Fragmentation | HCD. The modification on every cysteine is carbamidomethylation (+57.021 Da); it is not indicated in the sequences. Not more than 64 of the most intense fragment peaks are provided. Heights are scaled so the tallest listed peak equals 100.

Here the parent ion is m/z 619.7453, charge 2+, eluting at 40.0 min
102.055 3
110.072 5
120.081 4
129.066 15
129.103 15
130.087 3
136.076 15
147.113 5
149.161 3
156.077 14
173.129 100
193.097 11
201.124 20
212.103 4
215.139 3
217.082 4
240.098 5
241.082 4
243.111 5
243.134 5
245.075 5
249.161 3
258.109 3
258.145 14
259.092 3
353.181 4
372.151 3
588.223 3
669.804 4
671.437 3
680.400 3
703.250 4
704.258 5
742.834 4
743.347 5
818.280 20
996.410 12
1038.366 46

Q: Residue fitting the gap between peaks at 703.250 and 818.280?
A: The gap equals 115.030 and corresponds to aspartate (D), which has a residue mass of 115.027.

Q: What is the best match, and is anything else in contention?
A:
1) SIGYDDTDESH 0.99

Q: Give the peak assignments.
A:
- a2, 173.129
- y9, 1038.366
- y7, 818.280
- b2, 201.124
- Y immonium, 136.076
- y1, 156.077
- b3, 258.145
- int DE, 245.075
- H immonium, 110.072
- y2, 243.111
- int DT, 217.082
- y6, 703.250
- y5, 588.223
- E immonium, 102.055
- y3, 372.151

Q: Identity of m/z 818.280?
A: Ion y7 is the peak at m/z 818.280: the last 7 residues (DDTDESH), charge 1+.

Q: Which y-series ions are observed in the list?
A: y1, y2, y3, y5, y6, y7 and y9.

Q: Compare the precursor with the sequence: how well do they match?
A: The error is +2.1 ppm relative to the theoretical m/z of 619.7440.